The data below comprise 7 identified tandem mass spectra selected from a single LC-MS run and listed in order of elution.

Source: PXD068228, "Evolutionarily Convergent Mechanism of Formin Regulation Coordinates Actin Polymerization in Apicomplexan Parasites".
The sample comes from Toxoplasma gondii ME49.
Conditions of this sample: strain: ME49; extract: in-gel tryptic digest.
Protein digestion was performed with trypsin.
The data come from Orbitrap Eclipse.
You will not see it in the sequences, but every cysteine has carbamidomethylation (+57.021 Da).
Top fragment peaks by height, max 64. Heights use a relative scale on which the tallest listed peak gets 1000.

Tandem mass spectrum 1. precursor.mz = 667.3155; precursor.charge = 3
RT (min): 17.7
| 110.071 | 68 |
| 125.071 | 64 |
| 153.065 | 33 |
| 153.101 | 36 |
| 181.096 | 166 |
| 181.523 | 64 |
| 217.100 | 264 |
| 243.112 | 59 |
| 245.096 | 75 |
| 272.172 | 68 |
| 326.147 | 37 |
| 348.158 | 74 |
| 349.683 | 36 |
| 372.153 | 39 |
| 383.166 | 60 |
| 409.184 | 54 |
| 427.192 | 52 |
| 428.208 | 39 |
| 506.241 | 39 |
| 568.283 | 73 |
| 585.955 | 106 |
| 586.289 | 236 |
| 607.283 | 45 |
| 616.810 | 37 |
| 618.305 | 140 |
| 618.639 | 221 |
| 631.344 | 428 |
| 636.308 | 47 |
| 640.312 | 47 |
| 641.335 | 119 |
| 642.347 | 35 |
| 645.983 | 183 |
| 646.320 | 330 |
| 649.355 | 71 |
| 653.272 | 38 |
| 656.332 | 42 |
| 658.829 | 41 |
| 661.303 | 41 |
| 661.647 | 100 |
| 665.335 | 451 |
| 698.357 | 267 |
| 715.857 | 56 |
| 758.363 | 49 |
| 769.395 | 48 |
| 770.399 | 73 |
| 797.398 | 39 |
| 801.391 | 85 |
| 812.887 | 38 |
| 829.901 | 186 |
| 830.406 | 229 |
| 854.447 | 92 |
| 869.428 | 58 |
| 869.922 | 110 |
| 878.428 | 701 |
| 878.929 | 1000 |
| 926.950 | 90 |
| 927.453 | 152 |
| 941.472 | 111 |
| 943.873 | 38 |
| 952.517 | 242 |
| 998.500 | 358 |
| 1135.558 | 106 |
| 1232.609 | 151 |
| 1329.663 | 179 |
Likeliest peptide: M(ox)PPGGNTPPHGSGVGPGQSPR [fairly high]
Modifications: oxidation on M1; Molecular formula: C83H130N28O28S; Precursor error: -4.2 ppm; Matched intensity: 76%
Fragment ions:
* 272.172 = y2
* 641.335 = y6
* 698.357 = y7
* 349.683 = y7^2
* 854.447 = y9
* 941.472 = y10
* 998.500 = y11
* 1135.558 = y12
* 568.283 = y12^2
* 1232.609 = y13
* 616.810 = y13^2
* 1329.663 = y14
* 665.335 = y14^2
* 715.857 = y15^2
* 801.391 = y17^2
* 829.901 = y18^2
* 878.428 = y19^2
* 585.955 = y19^3
* 926.950 = y20^2
* 618.305 = y20^3
* 245.096 = b2
* 656.332 = y14-H2O^2
* 869.428 = y19-H2O^2
* 869.922 = y19-NH3^2
* 181.096 = b2-CH4SO
* 607.283 = b7-CH4SO
* 653.272 = b7-H2O
* 217.100 = a2
* 645.983 = prec-CH4SO^3
* 661.647 = prec-NH3^3
* 326.147 = int(PGGN)
* 427.192 = int(PGGNT)
* 110.071 = immonium H
* 618.639 = y20^3 13C
* 646.320 = prec-CH4SO^3 13C
* 830.406 = y18^2 13C
* 878.929 = y19^2 13C
* 927.453 = y20^2 13C

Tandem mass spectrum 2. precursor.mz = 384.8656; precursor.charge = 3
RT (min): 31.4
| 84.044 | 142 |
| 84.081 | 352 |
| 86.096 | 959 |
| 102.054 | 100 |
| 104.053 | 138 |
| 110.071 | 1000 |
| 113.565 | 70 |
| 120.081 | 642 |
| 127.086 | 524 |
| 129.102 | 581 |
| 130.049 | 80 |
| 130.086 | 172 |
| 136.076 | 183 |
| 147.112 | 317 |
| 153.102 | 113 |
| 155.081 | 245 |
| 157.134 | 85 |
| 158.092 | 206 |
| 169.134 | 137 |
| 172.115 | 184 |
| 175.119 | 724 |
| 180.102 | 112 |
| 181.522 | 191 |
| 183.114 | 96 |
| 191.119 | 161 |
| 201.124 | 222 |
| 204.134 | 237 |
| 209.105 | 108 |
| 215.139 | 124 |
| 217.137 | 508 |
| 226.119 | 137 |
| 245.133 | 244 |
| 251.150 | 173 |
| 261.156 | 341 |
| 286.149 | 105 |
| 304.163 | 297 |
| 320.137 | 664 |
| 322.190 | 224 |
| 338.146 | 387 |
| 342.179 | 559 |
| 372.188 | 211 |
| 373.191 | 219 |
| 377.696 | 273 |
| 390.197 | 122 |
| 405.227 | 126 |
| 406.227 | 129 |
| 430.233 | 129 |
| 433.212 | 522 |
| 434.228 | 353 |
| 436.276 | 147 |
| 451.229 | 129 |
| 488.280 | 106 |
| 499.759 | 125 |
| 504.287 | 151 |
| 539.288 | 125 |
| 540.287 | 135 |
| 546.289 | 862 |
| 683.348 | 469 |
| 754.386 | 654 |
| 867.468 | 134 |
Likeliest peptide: GPMLAHLEER [high]
Modifications: none; Molecular formula: C49H81N15O15S; Precursor error: -0.7 ppm; Matched intensity: 52%
Fragment ions:
* 175.119 = y1
* 304.163 = y2
* 546.289 = y4
* 683.348 = y5
* 342.179 = y5^2
* 754.386 = y6
* 377.696 = y6^2
* 867.468 = y7
* 499.759 = y8^2
* 155.081 = b2
* 158.092 = y1-NH3
* 286.149 = y2-H2O
* 127.086 = a2
* 209.105 = int(AH)
* 217.137 = int(ML-CO)
* 245.133 = int(ML)
* 251.150 = int(HL)
* 322.190 = int(LAH)
* 451.229 = int(AHLE)
* 84.044 = immonium E-H2O
* 86.096 = immonium L/I
* 102.054 = immonium E
* 104.053 = immonium M
* 110.071 = immonium H

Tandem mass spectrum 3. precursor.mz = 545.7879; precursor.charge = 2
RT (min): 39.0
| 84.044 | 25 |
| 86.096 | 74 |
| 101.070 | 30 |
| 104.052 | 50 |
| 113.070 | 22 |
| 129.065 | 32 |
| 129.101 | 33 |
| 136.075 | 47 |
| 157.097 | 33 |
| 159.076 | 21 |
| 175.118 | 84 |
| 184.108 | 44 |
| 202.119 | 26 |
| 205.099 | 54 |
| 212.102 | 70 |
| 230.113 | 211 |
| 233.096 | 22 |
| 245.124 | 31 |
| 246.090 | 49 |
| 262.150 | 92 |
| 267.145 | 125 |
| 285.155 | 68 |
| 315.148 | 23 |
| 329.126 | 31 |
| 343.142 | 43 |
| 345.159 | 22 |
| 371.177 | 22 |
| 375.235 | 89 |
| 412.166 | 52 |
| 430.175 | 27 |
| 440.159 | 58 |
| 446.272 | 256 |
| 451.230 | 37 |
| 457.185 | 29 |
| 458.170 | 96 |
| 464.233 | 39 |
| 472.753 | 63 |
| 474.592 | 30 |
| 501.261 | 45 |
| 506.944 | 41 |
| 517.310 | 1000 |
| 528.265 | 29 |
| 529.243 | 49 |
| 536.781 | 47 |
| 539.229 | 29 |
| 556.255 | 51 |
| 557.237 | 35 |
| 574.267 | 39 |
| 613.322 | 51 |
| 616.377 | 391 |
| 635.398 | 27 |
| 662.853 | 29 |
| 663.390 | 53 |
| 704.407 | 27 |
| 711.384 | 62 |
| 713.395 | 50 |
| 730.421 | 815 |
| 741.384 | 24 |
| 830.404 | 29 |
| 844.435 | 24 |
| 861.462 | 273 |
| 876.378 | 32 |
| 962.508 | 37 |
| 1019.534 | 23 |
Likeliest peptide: AGTMNVAALSR [high]
Modifications: none; Molecular formula: C44H79N15O15S; Precursor error: +1.1 ppm; Matched intensity: 79%
Fragment ions:
* 175.118 = y1
* 262.150 = y2
* 375.235 = y3
* 446.272 = y4
* 517.310 = y5
* 616.377 = y6
* 730.421 = y7
* 861.462 = y8
* 962.508 = y9
* 1019.534 = y10
* 129.065 = b2
* 230.113 = b3
* 574.267 = b6
* 245.124 = y2-NH3
* 713.395 = y7-NH3
* 844.435 = y8-NH3
* 472.753 = y9-H2O^2
* 501.261 = y10-H2O^2
* 212.102 = b3-H2O
* 343.142 = b4-H2O
* 457.185 = b5-H2O
* 458.170 = b5-NH3
* 556.255 = b6-H2O
* 557.237 = b6-NH3
* 101.070 = a2
* 202.119 = a3
* 536.781 = prec-H2O^2
* 159.076 = int(GT)
* 205.099 = int(TM-CO)
* 233.096 = int(TM)
* 246.090 = int(MN)
* 285.155 = int(NVA)
* 345.159 = int(MNV)
* 86.096 = immonium L/I
* 104.052 = immonium M

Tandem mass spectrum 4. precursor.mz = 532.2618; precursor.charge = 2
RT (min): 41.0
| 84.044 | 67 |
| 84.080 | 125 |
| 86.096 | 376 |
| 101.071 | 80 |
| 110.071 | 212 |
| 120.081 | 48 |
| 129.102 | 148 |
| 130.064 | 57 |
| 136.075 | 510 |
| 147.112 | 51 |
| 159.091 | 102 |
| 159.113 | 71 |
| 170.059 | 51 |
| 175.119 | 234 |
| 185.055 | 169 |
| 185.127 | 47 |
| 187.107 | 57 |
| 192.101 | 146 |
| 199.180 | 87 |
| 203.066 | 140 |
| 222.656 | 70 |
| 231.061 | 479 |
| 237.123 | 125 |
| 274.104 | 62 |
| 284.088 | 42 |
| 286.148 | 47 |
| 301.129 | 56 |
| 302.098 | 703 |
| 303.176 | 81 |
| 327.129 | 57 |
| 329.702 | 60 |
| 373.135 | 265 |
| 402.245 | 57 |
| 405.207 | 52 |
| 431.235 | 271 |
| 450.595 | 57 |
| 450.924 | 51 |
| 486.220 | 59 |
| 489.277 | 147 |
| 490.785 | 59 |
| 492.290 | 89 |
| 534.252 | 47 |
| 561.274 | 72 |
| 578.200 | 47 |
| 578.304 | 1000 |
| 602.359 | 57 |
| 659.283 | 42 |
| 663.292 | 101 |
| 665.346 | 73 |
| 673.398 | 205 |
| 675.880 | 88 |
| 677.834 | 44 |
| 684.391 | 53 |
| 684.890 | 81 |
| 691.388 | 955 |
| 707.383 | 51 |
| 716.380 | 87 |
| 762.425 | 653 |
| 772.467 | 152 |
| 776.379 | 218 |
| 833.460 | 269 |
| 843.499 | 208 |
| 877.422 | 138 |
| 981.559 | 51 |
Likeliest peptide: DDAALFQQR [high]
Modifications: none; Molecular formula: C45H70N14O16; Precursor error: -0.4 ppm; Matched intensity: 57%
Fragment ions:
* 175.119 = y1
* 303.176 = y2
* 431.235 = y3
* 578.304 = y4
* 691.388 = y5
* 762.425 = y6
* 833.460 = y7
* 231.061 = b2
* 302.098 = b3
* 373.135 = b4
* 486.220 = b5
* 286.148 = y2-NH3
* 561.274 = y4-NH3
* 284.088 = b3-H2O
* 203.066 = a2
* 274.104 = a3
* 185.127 = int(AL)
* 84.044 = immonium Q-NH3
* 86.096 = immonium L/I
* 101.071 = immonium Q
* 120.081 = immonium F
Probable second peptide in the scan: YTGEYHAVAISGAVR, charge 3, m/z 531.94; its peaks: y4 402.245, y5 489.277, y6 602.359, y7 673.398, y8 772.467, y9 843.499

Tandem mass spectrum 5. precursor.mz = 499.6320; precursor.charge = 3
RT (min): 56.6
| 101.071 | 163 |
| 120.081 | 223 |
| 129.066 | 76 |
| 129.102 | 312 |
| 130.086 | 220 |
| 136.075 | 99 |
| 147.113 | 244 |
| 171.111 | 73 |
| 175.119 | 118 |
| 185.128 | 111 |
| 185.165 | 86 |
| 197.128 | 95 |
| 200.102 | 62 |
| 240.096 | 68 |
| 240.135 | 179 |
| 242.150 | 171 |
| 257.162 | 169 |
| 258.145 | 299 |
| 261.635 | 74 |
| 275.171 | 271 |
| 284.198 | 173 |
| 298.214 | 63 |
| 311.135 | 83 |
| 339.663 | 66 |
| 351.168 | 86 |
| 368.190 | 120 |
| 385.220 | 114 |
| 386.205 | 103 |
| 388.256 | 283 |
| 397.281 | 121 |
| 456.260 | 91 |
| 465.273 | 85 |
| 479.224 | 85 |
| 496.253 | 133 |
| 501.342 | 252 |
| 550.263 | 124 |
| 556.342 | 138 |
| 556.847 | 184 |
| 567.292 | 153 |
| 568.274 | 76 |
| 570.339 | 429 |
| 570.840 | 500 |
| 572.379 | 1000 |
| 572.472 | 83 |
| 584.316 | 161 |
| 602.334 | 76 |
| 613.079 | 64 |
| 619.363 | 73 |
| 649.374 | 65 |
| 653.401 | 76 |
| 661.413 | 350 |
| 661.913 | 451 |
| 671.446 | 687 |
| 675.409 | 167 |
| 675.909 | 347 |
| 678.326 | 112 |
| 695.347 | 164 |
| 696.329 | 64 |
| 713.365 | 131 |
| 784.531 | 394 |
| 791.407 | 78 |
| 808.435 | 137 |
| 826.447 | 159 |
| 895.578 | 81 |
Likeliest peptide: EKQQAQLVALLQK [high]
Modifications: none; Molecular formula: C66H117N19O20; Precursor error: +1.3 ppm; Matched intensity: 64%
Fragment ions:
* 147.113 = y1
* 275.171 = y2
* 388.256 = y3
* 501.342 = y4
* 572.379 = y5
* 671.446 = y6
* 784.531 = y7
* 556.342 = y10^2
* 258.145 = b2
* 386.205 = b3
* 713.365 = b6
* 826.447 = b7
* 129.102 = y1-H2O
* 130.086 = y1-NH3
* 257.162 = y2-H2O
* 675.909 = y12-NH3^2
* 240.135 = b2-H2O
* 368.190 = b3-H2O
* 496.253 = b4-H2O
* 567.292 = b5-H2O
* 568.274 = b5-NH3
* 695.347 = b6-H2O
* 696.329 = b6-NH3
* 808.435 = b7-H2O
* 171.111 = int(VA)
* 185.128 = int(AL)
* 200.102 = int(QA)
* 242.150 = int(QL)
* 284.198 = int(LVA)
* 298.214 = int(ALL)
* 385.220 = int(KQQ)
* 397.281 = int(LVAL)
* 456.260 = int(KQQA)
* 101.071 = immonium Q
* 556.847 = y10^2 13C

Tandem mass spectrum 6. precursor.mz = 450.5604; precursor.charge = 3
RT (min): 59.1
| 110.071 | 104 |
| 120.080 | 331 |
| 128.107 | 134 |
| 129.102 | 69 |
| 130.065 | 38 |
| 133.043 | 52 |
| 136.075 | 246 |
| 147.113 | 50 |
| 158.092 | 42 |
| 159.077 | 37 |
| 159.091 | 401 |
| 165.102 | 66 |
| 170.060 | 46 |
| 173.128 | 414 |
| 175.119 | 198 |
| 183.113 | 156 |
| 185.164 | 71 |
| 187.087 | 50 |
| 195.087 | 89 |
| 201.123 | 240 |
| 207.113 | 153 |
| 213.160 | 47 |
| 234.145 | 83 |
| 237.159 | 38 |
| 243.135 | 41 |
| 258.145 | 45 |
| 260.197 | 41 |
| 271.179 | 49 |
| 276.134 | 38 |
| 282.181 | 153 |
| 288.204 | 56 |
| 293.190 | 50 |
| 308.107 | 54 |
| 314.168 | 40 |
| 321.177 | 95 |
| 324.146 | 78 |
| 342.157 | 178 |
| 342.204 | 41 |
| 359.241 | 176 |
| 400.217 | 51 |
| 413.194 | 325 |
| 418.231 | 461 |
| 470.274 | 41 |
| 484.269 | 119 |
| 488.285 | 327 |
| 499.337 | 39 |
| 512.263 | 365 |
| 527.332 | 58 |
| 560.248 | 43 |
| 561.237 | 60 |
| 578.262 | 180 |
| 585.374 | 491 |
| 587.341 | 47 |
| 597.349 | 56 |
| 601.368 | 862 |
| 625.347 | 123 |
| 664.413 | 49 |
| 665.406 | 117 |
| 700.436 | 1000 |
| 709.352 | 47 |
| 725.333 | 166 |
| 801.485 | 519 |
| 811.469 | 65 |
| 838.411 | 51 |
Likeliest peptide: HGFAVLFCPSSK [high]
Modifications: only the fixed ones; Molecular formula: C62H92N16O16S; Precursor error: -0.3 ppm; Matched intensity: 32%
Fragment ions:
* 147.113 = y1
* 234.145 = y2
* 321.177 = y3
* 418.231 = y4
* 578.262 = y5
* 725.333 = y6
* 838.411 = y7
* 195.087 = b2
* 342.157 = b3
* 413.194 = b4
* 512.263 = b5
* 625.347 = b6
* 129.102 = y1-H2O
* 400.217 = y4-H2O
* 560.248 = y5-H2O
* 561.237 = y5-NH3
* 324.146 = b3-H2O
* 484.269 = a5
* 597.349 = a6
* 276.134 = int(GFA)
* 110.071 = immonium H
* 120.080 = immonium F
* 133.043 = immonium C(cam)
Probable second peptide in the scan: VTVLEALR, charge 2, m/z 450.78; its peaks: y1 175.119, b2 201.123, y2 288.204, y3 359.241, y4 488.285, y5 601.368, y6 700.436, y7 801.485

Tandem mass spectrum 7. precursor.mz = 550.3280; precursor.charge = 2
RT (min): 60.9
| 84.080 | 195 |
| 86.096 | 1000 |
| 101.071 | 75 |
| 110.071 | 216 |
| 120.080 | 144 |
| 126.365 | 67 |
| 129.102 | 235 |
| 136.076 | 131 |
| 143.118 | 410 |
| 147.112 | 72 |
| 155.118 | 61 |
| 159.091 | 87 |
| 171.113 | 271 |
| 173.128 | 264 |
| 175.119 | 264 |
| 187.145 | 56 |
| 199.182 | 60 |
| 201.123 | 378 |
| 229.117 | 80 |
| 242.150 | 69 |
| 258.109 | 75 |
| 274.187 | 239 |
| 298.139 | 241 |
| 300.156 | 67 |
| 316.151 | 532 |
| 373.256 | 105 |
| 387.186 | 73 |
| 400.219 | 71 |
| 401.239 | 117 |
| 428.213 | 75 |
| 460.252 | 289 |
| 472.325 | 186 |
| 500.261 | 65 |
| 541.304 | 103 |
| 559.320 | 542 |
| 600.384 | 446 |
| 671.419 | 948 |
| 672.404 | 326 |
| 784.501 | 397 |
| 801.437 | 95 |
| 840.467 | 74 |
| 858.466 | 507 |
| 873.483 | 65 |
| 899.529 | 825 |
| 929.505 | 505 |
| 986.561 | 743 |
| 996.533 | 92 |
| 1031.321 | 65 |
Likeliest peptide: LSDLAQVVVR [high]
Modifications: none; Molecular formula: C48H86N14O15; Precursor error: +1.6 ppm; Matched intensity: 58%
Fragment ions:
* 175.119 = y1
* 274.187 = y2
* 373.256 = y3
* 472.325 = y4
* 600.384 = y5
* 671.419 = y6
* 784.501 = y7
* 899.529 = y8
* 986.561 = y9
* 201.123 = b2
* 316.151 = b3
* 298.139 = b3-H2O
* 173.128 = a2
* 229.117 = int(DL)
* 300.156 = int(DLA)
* 387.186 = int(SDLA)
* 428.213 = int(DLAQ)
* 86.096 = immonium L/I
* 101.071 = immonium Q